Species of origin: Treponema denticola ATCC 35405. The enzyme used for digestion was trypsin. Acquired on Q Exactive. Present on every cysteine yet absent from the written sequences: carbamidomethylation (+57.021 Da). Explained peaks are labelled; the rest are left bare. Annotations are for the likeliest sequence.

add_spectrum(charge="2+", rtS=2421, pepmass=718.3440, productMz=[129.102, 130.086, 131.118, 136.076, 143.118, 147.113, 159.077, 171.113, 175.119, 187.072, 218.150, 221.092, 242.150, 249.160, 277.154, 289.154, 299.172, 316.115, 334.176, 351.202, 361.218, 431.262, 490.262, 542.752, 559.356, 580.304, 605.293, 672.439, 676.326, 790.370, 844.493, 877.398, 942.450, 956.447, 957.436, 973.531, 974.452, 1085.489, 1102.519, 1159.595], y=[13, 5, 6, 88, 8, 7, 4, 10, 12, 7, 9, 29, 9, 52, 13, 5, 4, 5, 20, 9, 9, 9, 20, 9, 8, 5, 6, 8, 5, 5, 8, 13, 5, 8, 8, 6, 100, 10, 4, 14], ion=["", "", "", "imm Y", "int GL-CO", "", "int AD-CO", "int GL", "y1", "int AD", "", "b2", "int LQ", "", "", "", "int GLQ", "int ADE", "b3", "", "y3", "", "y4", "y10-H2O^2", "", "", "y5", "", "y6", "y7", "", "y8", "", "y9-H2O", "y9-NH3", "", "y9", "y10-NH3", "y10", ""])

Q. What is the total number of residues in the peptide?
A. 13 amino acid residues.

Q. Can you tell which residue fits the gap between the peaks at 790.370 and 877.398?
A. Observed 87.028, residue mass 87.032, matched to serine (S).

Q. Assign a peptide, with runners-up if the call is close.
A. YGLQPSNADESVR - 99%
Probable second peptide in the scan: YLGEEGDIKNVAK (2+), giving 147.113: y1 | 218.150: y2 | 277.154: b2 | 431.262: y4 | 559.356: y5 | 672.439: y6 | 844.493: y8 | 973.531: y9 | 1159.595: y11